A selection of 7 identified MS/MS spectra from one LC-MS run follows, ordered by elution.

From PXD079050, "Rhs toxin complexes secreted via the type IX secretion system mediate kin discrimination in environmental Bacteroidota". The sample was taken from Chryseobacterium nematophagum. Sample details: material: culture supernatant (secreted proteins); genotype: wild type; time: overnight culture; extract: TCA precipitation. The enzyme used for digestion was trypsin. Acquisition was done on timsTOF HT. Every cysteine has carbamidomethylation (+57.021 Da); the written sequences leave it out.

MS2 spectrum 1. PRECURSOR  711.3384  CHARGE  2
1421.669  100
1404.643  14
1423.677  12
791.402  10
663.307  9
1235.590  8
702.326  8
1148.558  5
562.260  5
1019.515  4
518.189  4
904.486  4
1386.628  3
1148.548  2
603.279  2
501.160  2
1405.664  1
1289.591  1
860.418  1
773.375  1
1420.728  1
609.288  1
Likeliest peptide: WSEDIKTGTNDR
Estimated probability: 99%
Calculated monoisotopic mass: 1420.6583 Da | Order not fixed by the main ion series: G8-R12
Fragment assignments: b4 = 518.189, y5 = 562.260, y11-H2O²⁺ = 609.288, y6 = 663.307, y7 = 791.402, b7 = 860.418, y8 = 904.486, y9 = 1019.515, y10 = 1148.558, y11 = 1235.590, precursor = 1421.669

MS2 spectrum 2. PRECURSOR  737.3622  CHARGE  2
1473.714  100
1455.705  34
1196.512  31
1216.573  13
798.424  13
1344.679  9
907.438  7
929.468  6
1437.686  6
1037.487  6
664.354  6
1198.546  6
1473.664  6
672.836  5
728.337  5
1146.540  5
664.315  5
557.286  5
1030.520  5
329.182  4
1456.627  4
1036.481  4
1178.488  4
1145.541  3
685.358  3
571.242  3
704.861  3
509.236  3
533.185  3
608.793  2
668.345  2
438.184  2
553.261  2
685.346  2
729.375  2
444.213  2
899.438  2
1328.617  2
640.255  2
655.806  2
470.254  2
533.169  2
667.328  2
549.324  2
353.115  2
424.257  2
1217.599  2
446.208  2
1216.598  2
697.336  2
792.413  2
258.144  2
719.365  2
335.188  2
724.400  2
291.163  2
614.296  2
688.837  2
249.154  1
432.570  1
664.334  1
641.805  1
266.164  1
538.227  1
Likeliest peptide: EKADTMIQSWHK
Estimated probability: 99%
Calculated monoisotopic mass: 1472.7082 Da | Order not fixed by the main ion series: W10-H11
Fragment assignments: b2 = 258.144, y2-H2O = 266.164, b3 = 329.182, b4 = 444.213, y3 = 470.254, y4 = 557.286, y10²⁺ = 608.793, b11-NH3²⁺ = 655.806, b11²⁺ = 664.315, y11-NH3²⁺ = 664.334, y5-H2O = 667.328, y11²⁺ = 672.836, y5 = 685.346, y6 = 798.424, b8-H2O = 899.438, y7 = 929.468, y8 = 1030.520, y9 = 1145.541, y9 isotope = 1146.540, y10-H2O = 1198.546, y10 = 1216.573, y11 = 1344.679, precursor = 1473.714

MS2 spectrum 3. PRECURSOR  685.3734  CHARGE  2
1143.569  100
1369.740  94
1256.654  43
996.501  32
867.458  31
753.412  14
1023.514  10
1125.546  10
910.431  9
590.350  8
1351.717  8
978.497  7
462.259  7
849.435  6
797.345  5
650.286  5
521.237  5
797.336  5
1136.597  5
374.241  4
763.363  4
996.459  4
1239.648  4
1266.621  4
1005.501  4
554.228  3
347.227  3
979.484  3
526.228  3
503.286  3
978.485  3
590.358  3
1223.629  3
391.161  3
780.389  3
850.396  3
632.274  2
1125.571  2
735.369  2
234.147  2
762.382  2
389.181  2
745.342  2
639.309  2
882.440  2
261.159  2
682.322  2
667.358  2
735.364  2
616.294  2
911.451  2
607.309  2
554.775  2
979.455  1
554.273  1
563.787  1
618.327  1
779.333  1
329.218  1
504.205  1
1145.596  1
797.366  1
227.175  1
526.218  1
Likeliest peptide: LLFENYKDISK
Estimated probability: 99%
Calculated monoisotopic mass: 1368.7289 Da | Order not fixed by the main ion series: none
Fragment assignments: b2 = 227.175, y2 = 234.147, internal LF = 261.159, y3-H2O = 329.218, y3 = 347.227, b3 = 374.241, internal FEN = 391.161, y4 = 462.259, b4 = 503.286, internal NYKD = 521.237, internal FENY = 554.228, y5 = 590.350, y6 = 753.412, b6-H2O = 762.382, b6-NH3 = 763.363, b6 = 780.389, y7 = 867.458, y8-H2O = 978.485, y8-NH3 = 979.484, y8 = 996.501, b8-H2O = 1005.501, b8 = 1023.514, y9-H2O = 1125.546, b9 = 1136.597, y9 = 1143.569, b10 = 1223.629, y10 = 1256.654, precursor = 1369.740

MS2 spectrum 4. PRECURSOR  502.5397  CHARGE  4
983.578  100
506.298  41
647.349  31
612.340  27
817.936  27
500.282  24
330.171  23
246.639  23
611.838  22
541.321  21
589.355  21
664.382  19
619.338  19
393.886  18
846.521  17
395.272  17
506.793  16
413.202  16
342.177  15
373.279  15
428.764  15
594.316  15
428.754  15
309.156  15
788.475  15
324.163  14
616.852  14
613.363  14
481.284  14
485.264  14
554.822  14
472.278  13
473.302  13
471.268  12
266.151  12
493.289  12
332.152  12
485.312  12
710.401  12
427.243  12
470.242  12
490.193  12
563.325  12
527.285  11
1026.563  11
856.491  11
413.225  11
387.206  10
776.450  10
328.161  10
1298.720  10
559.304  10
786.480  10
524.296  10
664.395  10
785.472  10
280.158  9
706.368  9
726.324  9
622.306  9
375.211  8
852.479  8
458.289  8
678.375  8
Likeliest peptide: RETLFKVHPNPVTDILK
Estimated probability: 99%
Calculated monoisotopic mass: 2006.1313 Da | Order not fixed by the main ion series: R1-T3, V7-H8, P11-V12, T13-D14, I15-K17
Fragment assignments: internal PNP = 309.156, y3 = 373.279, b3 = 387.206, internal PVTD = 413.202, b7-H2O²⁺ = 428.754, b4 = 500.282, b8²⁺ = 506.298, b9²⁺ = 554.822, y5 = 589.355, b10²⁺ = 611.838, b10²⁺ isotope = 612.340, y11²⁺ = 616.852, b5 = 647.349, y7 = 785.472, y7 isotope = 786.480, b14²⁺ = 817.936, y15-H2O²⁺ = 852.479, b7-H2O = 856.491

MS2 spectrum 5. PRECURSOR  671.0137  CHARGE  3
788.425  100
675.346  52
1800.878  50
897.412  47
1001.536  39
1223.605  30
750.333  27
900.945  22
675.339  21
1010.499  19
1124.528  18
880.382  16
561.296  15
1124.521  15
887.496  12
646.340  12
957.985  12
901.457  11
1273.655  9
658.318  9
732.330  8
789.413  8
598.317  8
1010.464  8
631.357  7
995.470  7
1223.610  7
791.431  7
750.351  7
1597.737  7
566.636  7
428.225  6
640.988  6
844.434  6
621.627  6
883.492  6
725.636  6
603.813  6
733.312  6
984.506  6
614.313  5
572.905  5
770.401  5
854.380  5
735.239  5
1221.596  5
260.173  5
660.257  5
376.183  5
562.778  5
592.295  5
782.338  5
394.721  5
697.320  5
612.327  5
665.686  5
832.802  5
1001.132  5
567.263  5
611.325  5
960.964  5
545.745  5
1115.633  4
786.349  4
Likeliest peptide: TKNENYFLNVLNNQATK
Estimated probability: 90%
Calculated monoisotopic mass: 2010.0171 Da | Order not fixed by the main ion series: T1-Y6, N13-K17
Fragment assignments: y7²⁺ = 394.721, y5 = 561.296, b9²⁺ = 562.778, y11²⁺ = 631.357, y6-NH3 = 658.318, y6 = 675.339, b6-H2O = 732.330, b6-NH3 = 733.312, b6 = 750.333, y7-H2O = 770.401, y7 = 788.425, b7-NH3 = 880.382, y8 = 887.496, b7 = 897.412, y9-NH3 = 984.506, y9 = 1001.536, b8 = 1010.499, b9 = 1124.528, b10 = 1223.605

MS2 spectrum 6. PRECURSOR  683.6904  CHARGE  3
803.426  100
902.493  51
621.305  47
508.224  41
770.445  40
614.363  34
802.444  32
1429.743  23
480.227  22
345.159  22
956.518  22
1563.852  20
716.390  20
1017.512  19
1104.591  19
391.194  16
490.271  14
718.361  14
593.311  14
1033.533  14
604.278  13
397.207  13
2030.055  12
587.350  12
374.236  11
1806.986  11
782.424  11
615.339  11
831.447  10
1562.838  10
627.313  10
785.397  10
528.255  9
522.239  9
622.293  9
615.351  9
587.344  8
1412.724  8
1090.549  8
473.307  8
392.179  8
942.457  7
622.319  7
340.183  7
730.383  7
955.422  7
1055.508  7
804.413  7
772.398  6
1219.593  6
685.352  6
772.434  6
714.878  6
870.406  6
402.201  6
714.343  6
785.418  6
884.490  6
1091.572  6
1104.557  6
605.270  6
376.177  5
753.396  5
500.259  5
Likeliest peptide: MVNYIPIEGMVSQNVLNK
Estimated probability: 99%
Calculated monoisotopic mass: 2048.0435 Da | Order not fixed by the main ion series: M1-N3, E8-G9, M10-V11, S12-Q13, L16-K18
Fragment assignments: b3 = 345.159, y3 = 374.236, internal NYI = 391.194, internal PIEG = 397.207, y4 = 473.307, a4 = 480.227, b4 = 508.224, y5 = 587.350, a5 = 593.311, b5-NH3 = 604.278, b5 = 621.305, internal PIEGMV = 627.313, y13²⁺ = 714.878, b6 = 718.361, y7-NH3 = 785.418, y7 = 802.444, b7 = 831.447, y8-NH3 = 884.490, b9 = 1017.512

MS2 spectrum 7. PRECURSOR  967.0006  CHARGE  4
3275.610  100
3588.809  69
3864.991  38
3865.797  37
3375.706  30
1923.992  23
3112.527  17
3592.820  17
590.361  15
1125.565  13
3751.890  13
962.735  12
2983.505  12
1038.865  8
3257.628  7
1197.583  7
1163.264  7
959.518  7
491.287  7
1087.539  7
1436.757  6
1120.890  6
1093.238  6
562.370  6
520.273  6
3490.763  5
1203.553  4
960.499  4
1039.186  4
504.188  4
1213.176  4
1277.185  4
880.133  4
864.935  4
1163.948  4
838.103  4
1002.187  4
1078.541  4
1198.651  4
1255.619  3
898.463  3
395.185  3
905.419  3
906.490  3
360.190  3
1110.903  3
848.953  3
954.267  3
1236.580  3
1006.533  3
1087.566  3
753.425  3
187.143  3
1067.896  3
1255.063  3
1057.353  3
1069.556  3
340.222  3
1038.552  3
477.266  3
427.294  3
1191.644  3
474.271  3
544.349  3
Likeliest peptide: LYTLVYESEESATKIEQALNFAYKNPAASISASQK
Estimated probability: 90%
Calculated monoisotopic mass: 3863.9469 Da | Order not fixed by the main ion series: S8-E10, S11-I15, E16-N25, P26-I30, S31-K35
Fragment assignments: b3-H2O = 360.190, b4 = 491.287, y5 = 520.273, b5 = 590.361, b6 = 753.425, y25³⁺ = 880.133, y10 = 959.518, precursor-NH3⁴⁺ = 962.735, y20²⁺ = 1069.556, y31³⁺ = 1125.565, y32³⁺ = 1163.264, y28 = 2983.505, y29 = 3112.527, y30-H2O = 3257.628, y30 = 3275.610, y33 = 3588.809, y34 = 3751.890